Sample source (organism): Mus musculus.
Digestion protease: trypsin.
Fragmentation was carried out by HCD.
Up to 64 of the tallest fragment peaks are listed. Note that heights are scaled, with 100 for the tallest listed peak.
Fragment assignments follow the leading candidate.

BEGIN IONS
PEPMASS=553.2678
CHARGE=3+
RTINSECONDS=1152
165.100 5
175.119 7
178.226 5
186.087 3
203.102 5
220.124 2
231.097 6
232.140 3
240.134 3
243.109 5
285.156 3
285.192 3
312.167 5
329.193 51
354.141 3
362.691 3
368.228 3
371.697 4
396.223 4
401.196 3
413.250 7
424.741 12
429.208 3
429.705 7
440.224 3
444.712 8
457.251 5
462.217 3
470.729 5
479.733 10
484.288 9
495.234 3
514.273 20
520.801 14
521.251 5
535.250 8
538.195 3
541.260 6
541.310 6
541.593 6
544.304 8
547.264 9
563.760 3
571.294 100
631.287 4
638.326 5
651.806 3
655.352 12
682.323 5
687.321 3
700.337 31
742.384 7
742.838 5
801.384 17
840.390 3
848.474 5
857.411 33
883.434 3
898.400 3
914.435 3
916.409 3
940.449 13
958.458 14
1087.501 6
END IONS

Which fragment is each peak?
{"y1 +R": 175.12, "y2 +G": 232.14, "y3 +P": 329.19, "y3^2": 165.10, "y4 +Q": 457.25, "y5 +G": 514.27, "y6 +G": 571.29, "y7 +E": 700.34, "y8 +T": 801.38, "y8^2": 401.20, "y9 +D": 916.41, "b3 +KGV": 285.19, "b4 +Q": 413.25, "b5 +A": 484.29, "b6 +G": 541.31, "b7 +N": 655.35, "b8 +S": 742.38, "b8^2": 371.70, "b9 +D": 857.41, "b9^2": 429.21, "b10 +T": 958.46, "b10^2": 479.73, "b11 +E": 1087.50, "y3-NH3": 312.17, "y4-NH3": 440.22, "y7-H2O": 682.32, "y9-H2O": 898.40, "b4-NH3": 396.22, "b7-NH3": 638.33, "b8-H2O^2": 362.69, "b9-NH3": 840.39, "b10-H2O": 940.45, "b10-H2O^2": 470.73, "b11-H2O^2": 535.25, "b12-H2O^2": 563.76, "precursor-H2O^3": 547.26, "int. GQ": 186.09, "int. TE-CO": 203.10, "int. TE": 231.10, "int. AGN": 243.11, "int. GVQ": 285.16}

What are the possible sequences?
KGVQAGNSDTEGGQPGR - 99%

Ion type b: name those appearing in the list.
b3, b4, b5, b6, b7, b8, b9, b10 and b11.

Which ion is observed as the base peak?
m/z 571.294 = y6; the last 6 residues (GGQPGR), charge 1+.

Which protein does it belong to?
Apoptotic chromatin condensation inducer in the nucleus (Acin1, Q9JIX8), residues 831 to 847.

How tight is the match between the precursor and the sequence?
Error in ppm: 0.0 (calculated m/z 553.2678).